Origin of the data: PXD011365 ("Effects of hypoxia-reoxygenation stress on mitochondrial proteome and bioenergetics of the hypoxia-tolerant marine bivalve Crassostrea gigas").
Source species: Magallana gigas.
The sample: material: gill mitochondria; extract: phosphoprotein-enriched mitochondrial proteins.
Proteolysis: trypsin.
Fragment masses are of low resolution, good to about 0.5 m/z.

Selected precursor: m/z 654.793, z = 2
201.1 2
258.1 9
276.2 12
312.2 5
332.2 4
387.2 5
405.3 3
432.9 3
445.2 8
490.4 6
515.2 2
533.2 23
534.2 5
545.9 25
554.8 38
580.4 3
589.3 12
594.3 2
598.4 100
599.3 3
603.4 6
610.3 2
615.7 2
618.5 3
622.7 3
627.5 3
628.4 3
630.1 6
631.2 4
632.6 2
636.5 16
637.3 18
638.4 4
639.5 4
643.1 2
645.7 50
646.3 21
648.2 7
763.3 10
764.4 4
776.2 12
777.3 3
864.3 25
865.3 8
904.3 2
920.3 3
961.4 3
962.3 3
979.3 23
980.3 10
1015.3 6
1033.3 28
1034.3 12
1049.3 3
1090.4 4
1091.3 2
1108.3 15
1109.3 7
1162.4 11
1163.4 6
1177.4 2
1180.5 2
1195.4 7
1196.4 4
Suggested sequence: ISEDTDDKEEK, confident, 99%
Mods: none; Bond coverage: 10 of 10; Stretches of unproven order: none
Peak assignments: y10(2+) at 598.4; parent-H2O(2+) at 645.7; y9(2+) at 554.8; b9 at 1033.3; y9-H2O(2+) at 545.9; y7 at 864.3; y8 at 979.3; y4 at 533.2; y9 at 1108.3; y2 at 276.2; y10-H2O(2+) at 589.3; b9 M+1 at 1034.3; b7 at 776.2; b10 at 1162.4; y6 at 763.3; y8 M+1 at 980.3; y2-H2O at 258.1; y7 M+1 at 865.3; b4 at 445.2; y10 at 1195.4; y5 at 648.2; y9 M+1 at 1109.3; b10 M+1 at 1163.4; b9-H2O at 1015.3; y5-H2O at 630.1; y4 M+1 at 534.2; y10 M+1 at 1196.4; y6 M+1 at 764.4; y9-H2O at 1090.4; y3 at 405.3; y8-H2O at 961.4; b7 M+1 at 777.3; y4-H2O at 515.2; b8 at 904.3; b2 at 201.1; y10-H2O at 1177.4; b6-H2O at 643.1